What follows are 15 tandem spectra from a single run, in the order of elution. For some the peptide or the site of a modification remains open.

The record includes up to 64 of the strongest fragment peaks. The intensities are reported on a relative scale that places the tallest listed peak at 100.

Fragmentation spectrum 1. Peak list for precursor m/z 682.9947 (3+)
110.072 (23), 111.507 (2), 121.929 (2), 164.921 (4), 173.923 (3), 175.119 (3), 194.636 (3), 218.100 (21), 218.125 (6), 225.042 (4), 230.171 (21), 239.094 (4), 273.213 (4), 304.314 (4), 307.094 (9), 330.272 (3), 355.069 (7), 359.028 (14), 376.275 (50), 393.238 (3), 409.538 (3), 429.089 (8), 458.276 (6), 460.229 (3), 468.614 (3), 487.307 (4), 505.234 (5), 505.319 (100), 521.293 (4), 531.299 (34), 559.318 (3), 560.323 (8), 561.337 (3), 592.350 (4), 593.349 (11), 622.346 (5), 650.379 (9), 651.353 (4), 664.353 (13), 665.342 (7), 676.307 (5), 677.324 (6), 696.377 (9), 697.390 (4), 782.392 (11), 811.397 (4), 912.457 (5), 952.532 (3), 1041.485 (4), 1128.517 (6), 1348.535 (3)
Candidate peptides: {"[+229.1629]-NTSYSHSETDHTPVSR": "99%"}
Species: Rattus norvegicus
Annotated peaks:
y1 +R	175.12
y4 +PVS	458.28
y5 +T	559.32
y6 +H	696.38
y7 +D	811.40
y8 +T	912.46
y9 +E	1041.49
y10 +S	1128.52
b5	782.39
b6²⁺ +H	460.23
b10²⁺	676.31
precursor-NH3³⁺	677.32
imm H	110.07
tag ion	230.17

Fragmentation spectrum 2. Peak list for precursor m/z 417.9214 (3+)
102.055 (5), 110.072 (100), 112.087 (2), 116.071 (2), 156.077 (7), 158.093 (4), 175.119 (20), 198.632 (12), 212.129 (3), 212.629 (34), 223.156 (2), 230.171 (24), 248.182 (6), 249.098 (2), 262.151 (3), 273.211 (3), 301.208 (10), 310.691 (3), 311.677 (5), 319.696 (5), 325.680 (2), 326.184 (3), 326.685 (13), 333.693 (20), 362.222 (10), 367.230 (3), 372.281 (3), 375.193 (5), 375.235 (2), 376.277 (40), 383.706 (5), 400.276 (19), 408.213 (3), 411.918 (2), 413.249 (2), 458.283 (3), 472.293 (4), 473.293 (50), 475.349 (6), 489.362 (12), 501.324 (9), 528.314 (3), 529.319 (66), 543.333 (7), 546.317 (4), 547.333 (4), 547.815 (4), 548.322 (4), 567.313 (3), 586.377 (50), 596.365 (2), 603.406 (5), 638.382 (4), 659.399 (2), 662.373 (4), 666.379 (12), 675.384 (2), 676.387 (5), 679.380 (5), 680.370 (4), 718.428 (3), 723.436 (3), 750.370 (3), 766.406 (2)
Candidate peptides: {"[+229.1629]-EGIAIAHRR": "25%", "[+229.1629]-AVTPRHVSR": "15%"}
Annotated peaks for the leading candidate:
y1 +R	175.12
y6	723.44
y6²⁺	362.22
b3 +[+229.1629]-EGI	529.32
y1-NH3	158.09
a3	501.32
precursor-H2O³⁺	411.92
imm E	102.06
imm H	110.07
imm R-NH3	112.09
tag ion	230.17

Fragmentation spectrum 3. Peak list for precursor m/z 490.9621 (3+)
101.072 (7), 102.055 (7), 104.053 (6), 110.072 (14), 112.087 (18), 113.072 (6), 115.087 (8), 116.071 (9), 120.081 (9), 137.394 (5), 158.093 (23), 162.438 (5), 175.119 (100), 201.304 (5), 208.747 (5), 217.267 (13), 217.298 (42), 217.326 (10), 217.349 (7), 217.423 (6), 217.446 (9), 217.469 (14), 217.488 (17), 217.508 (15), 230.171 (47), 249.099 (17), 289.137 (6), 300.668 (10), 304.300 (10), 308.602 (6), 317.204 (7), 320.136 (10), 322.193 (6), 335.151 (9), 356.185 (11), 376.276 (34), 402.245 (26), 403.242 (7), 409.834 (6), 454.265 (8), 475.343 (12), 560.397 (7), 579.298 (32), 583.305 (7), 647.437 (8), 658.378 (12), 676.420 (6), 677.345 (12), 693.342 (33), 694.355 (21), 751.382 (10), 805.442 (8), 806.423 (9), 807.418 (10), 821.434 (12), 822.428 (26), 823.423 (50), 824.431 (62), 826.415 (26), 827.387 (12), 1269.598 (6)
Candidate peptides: {"[+229.1629]-SHEQLSALK[+229.1629]": "99%"}
Species: Rattus norvegicus
Annotated peaks:
y1 +K[+229.1629]	376.28
y3 +AL	560.40
y4 +S	647.44
b1 +[+229.1629]-S	317.20
b2 +H	454.27
b3 +E	583.31
b4²⁺ +Q	356.19
b5-NH3	807.42
imm Q	101.07
imm E	102.06
imm H	110.07
tag ion	230.17

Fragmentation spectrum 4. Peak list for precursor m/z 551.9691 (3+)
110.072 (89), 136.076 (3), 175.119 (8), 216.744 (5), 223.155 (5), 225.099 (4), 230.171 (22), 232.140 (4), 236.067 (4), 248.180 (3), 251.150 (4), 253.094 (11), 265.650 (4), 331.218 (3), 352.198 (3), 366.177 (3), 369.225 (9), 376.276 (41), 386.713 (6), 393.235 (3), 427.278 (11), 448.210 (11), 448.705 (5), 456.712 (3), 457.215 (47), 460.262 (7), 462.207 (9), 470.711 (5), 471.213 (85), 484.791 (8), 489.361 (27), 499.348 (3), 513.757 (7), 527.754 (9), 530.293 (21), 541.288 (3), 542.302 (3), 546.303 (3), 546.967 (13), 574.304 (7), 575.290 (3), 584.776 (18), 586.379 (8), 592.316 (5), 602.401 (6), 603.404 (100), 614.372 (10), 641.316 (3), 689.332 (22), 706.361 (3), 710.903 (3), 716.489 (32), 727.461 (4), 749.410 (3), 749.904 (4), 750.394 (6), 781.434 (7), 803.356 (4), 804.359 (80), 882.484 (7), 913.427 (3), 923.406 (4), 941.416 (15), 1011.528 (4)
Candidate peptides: {"[+229.1629]-YHIETGGGQLPPR": "99%"}
Annotated peaks:
y1 +R	175.12
y3 +PP	369.23
y8	781.43
y9 +T	882.48
y10 +E	1011.53
b1 +[+229.1629]-Y	393.24
b2 +H	530.29
b2²⁺	265.65
b4²⁺ +IE	386.71
y3-NH3	352.20
imm H	110.07
imm Y	136.08
tag ion	230.17

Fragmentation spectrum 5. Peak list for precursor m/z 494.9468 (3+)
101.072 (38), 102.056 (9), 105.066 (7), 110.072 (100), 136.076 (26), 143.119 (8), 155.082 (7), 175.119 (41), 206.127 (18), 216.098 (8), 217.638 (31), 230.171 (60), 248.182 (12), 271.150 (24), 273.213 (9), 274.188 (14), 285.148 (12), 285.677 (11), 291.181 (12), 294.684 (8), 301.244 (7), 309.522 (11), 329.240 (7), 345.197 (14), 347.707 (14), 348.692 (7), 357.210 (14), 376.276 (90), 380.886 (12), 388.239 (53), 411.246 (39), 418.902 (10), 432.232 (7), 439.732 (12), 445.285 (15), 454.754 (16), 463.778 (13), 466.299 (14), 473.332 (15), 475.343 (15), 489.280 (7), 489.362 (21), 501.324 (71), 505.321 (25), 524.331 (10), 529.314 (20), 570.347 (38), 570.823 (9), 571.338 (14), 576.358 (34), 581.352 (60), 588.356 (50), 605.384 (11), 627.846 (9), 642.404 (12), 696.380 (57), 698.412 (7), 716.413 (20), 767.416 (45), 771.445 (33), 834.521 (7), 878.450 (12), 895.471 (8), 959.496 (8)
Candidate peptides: {"[+229.1629]-ASLSQADGLHVR": "99%"}
Species: Rattus norvegicus
Annotated peaks:
y1 +R	175.12
y2 +V	274.19
y3 +H	411.25
y3²⁺	206.13
y4 +L	524.33
y5 +G	581.35
y5²⁺	291.18
y6 +D	696.38
y6²⁺	348.69
y7 +A	767.42
y8 +Q	895.47
b2 +[+229.1629]-AS	388.24
b3 +L	501.32
b4 +S	588.36
b5 +Q	716.41
b8 +ADG	959.50
y8-NH3	878.45
y8-NH3²⁺	439.73
b4-H2O	570.35
a1	273.21
a3	473.33
int(SQ)	216.10
imm Q	101.07
imm H	110.07
tag ion	230.17

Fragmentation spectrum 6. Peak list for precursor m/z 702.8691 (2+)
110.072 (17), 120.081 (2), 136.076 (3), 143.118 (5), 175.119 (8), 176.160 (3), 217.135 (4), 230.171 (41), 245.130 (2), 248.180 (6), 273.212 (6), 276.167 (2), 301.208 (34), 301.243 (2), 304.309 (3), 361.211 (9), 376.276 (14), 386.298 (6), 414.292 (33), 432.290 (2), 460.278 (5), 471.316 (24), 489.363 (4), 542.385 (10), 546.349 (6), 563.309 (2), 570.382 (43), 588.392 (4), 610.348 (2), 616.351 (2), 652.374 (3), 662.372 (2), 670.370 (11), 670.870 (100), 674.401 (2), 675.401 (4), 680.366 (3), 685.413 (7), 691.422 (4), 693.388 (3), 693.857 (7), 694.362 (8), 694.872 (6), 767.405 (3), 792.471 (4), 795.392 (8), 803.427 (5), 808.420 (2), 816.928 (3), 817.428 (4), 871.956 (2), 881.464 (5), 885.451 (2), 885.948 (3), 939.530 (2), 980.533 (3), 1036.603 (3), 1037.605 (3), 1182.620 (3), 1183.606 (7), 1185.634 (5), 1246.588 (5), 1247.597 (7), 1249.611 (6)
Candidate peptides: {"[+229.1629]-MVGYDM[+15.9949]SK[+229.1629]": "90%"}
Annotated peaks:
y1 +K[+229.1629]	376.28
y3 +M[+15.9949]S	610.35
b1 +[+229.1629]-M	361.21
b2 +V	460.28
b4 +GY	680.37
b5 +D	795.39
y3-CH4SO	546.35
y7-CH4SO	980.53
a4	652.37
precursor-CH4SO²⁺	670.87
precursor-H2O²⁺	693.86
precursor-NH3²⁺	694.36
imm Y	136.08
tag ion	230.17

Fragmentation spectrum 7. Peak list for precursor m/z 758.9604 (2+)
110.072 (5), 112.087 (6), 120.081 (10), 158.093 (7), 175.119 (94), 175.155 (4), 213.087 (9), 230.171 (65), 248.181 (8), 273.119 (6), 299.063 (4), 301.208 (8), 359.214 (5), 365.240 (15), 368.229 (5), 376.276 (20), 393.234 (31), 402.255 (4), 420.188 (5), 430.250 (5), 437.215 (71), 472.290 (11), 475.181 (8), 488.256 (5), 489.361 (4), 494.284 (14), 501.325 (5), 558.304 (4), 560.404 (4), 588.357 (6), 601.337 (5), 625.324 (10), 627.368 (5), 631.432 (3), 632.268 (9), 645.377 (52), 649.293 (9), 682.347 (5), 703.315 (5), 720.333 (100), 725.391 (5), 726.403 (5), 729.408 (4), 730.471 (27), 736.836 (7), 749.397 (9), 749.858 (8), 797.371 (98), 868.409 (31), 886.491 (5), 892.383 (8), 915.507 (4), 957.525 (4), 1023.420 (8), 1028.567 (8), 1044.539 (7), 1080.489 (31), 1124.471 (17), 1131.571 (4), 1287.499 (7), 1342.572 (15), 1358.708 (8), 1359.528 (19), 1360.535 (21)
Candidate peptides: {"[+229.1629]-AEQSLQAAIK[+229.1629]": "90%"}
Species: Rattus norvegicus
Annotated peaks:
y1 +K[+229.1629]	376.28
y2 +I	489.36
y3 +A	560.40
y4 +A	631.43
b1 +[+229.1629]-A	301.21
b2 +E	430.25
b3 +Q	558.30
b6 +SLQ	886.49
b7 +A	957.53
b8 +A	1028.57
a2	402.26
tag ion	230.17
Another precursor seems to contribute: [+229.1629]-YTMGDAPDFDR/2 at m/z 758.85, with y1 175.12, y3 437.22, b2 494.28, b3 625.32, y5 649.29, b4 682.35, y6 720.33, b5 797.37, b6 868.41, y8 892.38, y9 1023.42, b8 1080.49, y10 1124.47

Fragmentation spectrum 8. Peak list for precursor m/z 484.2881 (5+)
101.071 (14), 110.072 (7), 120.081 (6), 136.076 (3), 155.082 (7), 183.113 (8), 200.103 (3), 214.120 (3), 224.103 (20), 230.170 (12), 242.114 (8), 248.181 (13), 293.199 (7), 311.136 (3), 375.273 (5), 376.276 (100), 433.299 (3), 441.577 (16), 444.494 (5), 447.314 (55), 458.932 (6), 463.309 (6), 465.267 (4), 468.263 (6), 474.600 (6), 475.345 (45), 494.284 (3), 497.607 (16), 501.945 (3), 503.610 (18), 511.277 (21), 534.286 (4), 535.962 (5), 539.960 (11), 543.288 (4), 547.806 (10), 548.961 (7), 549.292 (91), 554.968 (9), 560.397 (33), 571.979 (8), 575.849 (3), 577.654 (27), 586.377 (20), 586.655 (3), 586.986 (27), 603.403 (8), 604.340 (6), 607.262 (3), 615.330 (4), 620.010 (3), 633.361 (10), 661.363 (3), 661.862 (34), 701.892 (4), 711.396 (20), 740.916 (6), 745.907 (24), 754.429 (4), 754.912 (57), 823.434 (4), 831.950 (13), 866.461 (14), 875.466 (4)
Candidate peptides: {"[+229.1629]-LGETYK[+229.1629]DHENIVIAK[+229.1629]": "99%"}
Species: Rattus norvegicus
Annotated peaks:
y1 +K[+229.1629]	376.28
y2 +A	447.31
y3 +I	560.40
b6²⁺	575.85
b7²⁺ +D	633.36
b8²⁺ +H	701.89
b8³⁺	468.26
b9³⁺ +E	511.28
b10²⁺ +N	823.43
b10³⁺	549.29
b11³⁺ +I	586.99
b12³⁺ +V	620.01
imm H	110.07
imm Y	136.08
tag ion	230.17

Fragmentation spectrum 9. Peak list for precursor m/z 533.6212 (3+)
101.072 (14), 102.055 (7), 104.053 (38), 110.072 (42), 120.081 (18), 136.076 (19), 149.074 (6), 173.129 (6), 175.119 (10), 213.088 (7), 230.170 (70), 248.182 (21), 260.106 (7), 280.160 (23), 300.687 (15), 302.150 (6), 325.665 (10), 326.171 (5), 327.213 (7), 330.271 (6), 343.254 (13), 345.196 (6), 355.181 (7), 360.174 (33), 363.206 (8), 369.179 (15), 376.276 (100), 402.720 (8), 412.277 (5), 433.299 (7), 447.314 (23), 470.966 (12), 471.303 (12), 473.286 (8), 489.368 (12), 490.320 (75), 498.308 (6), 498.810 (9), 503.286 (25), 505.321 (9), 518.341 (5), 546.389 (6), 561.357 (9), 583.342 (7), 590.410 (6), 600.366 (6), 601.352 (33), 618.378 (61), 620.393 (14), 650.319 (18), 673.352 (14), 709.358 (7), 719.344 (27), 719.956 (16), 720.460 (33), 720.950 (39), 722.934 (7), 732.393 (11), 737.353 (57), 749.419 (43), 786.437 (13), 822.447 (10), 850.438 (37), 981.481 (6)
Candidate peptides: {"[+229.1629]-LC[+57.0215]M[+15.9949]SLMQNK[+229.1629]": "99%"}
Species: Rattus norvegicus
Annotated peaks:
y1 +K[+229.1629]	376.28
y2 +N	490.32
y3 +Q	618.38
y4 +M	749.42
b1 +[+229.1629]-L	343.25
b2 +C[+57.0215]	503.29
b3 +M[+15.9949]	650.32
b4 +S	737.35
b5 +L	850.44
b6 +M	981.48
y3-H2O	600.37
y3-NH3	601.35
y4-NH3	732.39
b4-CH4SO	673.35
b4-H2O	719.34
b5-CH4SO	786.44
a4	709.36
a5	822.45
int(MQ)	260.11
imm Q	101.07
imm M	104.05
tag ion	230.17

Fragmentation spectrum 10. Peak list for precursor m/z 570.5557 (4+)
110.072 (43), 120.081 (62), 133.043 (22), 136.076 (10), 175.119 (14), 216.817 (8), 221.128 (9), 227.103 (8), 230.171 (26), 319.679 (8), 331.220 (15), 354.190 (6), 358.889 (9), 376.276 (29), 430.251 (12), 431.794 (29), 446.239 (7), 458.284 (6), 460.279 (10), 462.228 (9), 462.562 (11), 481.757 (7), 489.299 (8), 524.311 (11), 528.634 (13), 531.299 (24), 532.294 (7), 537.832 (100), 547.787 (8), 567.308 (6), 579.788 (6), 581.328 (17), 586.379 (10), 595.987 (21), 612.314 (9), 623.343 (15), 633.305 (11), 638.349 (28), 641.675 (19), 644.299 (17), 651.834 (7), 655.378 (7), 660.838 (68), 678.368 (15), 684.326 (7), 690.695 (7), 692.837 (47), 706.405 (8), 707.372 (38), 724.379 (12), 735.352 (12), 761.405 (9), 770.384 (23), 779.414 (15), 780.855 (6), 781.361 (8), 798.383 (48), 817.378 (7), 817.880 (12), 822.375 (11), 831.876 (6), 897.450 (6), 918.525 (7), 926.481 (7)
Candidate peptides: {"[+229.1629]-VMYLGNEETLGHGAAMK[+229.1629]": "90%"}
Species: Rattus norvegicus
Annotated peaks:
y1 +K[+229.1629]	376.28
y5	706.41
b2 +[+229.1629]-VM	460.28
b3 +Y	623.34
y12-NH3²⁺	735.35
imm H	110.07
imm Y	136.08
tag ion	230.17
Another precursor seems to contribute: [+229.1629]-FFGGC[+57.0215]VPEM[+15.9949]VLTHDDRR/4 at m/z 571.03, with y1 175.12, y2 331.22, b2 524.31, b3 581.33, b4 638.35, b5 798.38, b6 897.45

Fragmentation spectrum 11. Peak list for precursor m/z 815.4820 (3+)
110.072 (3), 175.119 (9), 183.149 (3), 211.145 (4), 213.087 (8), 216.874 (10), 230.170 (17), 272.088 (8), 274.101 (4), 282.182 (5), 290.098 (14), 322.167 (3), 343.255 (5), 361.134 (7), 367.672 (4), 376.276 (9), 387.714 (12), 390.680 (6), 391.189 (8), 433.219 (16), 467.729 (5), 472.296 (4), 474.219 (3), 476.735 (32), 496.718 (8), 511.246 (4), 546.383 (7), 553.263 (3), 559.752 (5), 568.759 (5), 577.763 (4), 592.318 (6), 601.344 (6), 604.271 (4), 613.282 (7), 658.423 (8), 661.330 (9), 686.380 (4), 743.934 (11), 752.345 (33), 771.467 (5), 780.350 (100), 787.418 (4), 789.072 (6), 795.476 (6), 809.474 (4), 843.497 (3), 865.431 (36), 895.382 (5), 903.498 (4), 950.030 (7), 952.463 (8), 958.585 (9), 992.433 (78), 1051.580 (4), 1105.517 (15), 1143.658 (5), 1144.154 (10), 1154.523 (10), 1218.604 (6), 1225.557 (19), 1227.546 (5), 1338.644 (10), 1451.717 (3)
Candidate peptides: {"[+229.1629]-LESTVGSPEK[+229.1629]PLSDLGK[+229.1629]": "90%"}
Annotated peaks:
y1 +K[+229.1629]	376.28
y3 +LG	546.38
y7	958.59
y8²⁺ +K[+229.1629]	658.42
y10²⁺ +PE	771.47
y12²⁺ +GS	843.50
y16²⁺	1051.58
b1 +[+229.1629]-L	343.26
b2 +E	472.30
b7	903.50
b10²⁺ +PEK[+229.1629]	743.93
b14²⁺	950.03
precursor-H2O³⁺	809.47
tag ion	230.17

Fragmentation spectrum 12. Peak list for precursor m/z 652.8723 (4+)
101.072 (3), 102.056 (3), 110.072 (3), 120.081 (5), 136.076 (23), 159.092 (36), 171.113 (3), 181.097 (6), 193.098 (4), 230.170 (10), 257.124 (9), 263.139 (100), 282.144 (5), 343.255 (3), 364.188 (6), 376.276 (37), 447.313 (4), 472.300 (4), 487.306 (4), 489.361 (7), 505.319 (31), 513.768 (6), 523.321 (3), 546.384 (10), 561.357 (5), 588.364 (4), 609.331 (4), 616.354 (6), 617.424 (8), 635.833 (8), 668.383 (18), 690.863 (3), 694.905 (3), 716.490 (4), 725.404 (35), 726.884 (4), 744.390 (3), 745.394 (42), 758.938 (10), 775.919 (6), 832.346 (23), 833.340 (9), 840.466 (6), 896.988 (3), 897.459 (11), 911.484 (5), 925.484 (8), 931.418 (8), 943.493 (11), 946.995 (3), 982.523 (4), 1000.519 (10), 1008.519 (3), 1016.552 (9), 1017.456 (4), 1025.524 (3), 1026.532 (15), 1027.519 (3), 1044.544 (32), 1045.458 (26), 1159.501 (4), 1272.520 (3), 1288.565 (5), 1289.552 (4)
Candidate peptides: {"[+229.1629]-GNTDNK[+229.1629]EYAVNEVVAGIK[+229.1629]": "99%"}
Species: Rattus norvegicus
Annotated peaks:
y1 +K[+229.1629]	376.28
y2 +I	489.36
y3 +G	546.38
y4 +A	617.42
y5 +V	716.49
b7²⁺	609.33
b8²⁺ +Y	690.86
b10²⁺ +AV	775.92
b12²⁺ +NE	897.46
b13²⁺ +V	947.00
imm E	102.06
imm Y	136.08
tag ion	230.17

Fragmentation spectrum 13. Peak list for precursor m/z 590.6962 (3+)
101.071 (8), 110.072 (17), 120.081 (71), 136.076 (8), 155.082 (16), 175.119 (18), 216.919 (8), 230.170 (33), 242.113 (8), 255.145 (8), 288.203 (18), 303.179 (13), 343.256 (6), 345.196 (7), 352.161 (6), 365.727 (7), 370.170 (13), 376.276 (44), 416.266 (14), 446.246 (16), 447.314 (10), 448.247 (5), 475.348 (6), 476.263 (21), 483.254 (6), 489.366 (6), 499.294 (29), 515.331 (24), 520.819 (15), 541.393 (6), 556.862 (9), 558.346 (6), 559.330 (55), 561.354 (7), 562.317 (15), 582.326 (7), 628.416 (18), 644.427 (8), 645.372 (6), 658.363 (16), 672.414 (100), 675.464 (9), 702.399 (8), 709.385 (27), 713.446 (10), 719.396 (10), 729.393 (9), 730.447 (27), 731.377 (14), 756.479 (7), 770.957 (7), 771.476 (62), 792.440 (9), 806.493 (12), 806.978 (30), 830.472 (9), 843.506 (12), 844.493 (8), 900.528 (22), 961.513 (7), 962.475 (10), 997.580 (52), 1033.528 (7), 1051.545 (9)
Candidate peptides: {"[+229.1629]-DALELLRPWAK[+229.1629]": "90%"}
Species: Rattus norvegicus
Annotated peaks:
y1 +K[+229.1629]	376.28
y2 +A	447.31
y4 +PW	730.45
y4²⁺	365.73
y7²⁺ +LLR	556.86
y10²⁺ +ALE	713.45
b1 +[+229.1629]-D	345.20
b4 +ALE	658.36
b7²⁺ +LLR	520.82
tag ion	230.17

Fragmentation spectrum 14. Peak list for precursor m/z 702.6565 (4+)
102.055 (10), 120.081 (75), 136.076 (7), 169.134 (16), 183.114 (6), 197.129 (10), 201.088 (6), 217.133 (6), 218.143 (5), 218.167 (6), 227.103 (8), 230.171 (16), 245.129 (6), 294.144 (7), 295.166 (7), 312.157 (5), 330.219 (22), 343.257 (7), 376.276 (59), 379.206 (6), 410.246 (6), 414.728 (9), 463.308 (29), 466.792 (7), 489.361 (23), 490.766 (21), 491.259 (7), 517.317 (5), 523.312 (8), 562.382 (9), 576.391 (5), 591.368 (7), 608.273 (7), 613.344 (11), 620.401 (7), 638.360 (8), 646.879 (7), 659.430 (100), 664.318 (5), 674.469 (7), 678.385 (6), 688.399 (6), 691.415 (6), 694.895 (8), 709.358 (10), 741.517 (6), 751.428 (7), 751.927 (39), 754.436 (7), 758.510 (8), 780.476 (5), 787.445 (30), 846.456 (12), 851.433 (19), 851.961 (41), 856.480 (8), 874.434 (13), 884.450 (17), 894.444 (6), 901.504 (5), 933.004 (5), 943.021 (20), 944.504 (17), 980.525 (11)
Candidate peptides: {"[+229.1629]-LPLEHLVEDQVAEVTFVPVSK[+229.1629]": "99%"}
Species: Rattus norvegicus
Annotated peaks:
y1 +K[+229.1629]	376.28
y2 +S	463.31
y3 +V	562.38
y4 +P	659.43
y4²⁺	330.22
y5 +V	758.51
b1 +[+229.1629]-L	343.26
b5²⁺	410.25
b6²⁺ +L	466.79
b9²⁺ +VED	638.36
b11²⁺ +QV	751.93
b12²⁺ +A	787.45
b13²⁺ +E	851.96
b14²⁺ +V	901.50
b15-H2O²⁺	943.02
int(VP-CO)	169.13
int(VP)	197.13
int(AE)	201.09
imm E	102.06
imm F	120.08
tag ion	230.17

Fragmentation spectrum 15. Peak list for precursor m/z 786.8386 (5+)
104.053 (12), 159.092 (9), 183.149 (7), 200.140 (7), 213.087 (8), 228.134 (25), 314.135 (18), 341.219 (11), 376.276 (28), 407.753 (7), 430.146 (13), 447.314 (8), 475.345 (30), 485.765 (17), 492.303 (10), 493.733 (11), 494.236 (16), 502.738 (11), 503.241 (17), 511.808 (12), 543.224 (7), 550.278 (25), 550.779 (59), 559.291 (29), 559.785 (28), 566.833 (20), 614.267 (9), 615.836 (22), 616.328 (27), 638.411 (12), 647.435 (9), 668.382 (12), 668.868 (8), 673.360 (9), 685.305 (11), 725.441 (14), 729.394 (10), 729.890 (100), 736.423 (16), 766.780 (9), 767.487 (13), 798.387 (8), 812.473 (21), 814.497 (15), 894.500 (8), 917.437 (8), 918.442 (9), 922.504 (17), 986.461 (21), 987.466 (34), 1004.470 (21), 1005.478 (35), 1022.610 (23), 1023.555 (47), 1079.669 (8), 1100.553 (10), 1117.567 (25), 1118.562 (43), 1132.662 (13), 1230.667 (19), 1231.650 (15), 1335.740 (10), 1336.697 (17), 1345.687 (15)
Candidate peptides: {"[+229.1629]-EPLVVIAQPSLETPLLPSTTEPENVMTPVQNK[+229.1629]": "60%"}
Annotated peaks:
y1 +K[+229.1629]	376.28
y5	814.50
y5²⁺	407.75
b5	767.49
b8 +IAQ	1079.67
imm M	104.05

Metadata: Sample: Rattus norvegicus. Recorded for this sample: material: adenohypophysis; multiplexed conditions: negative control and GnRH (gonadorelin) treated. Proteolysis was carried out with trypsin. Instrument = Q Exactive HF; fragmentation = HCD.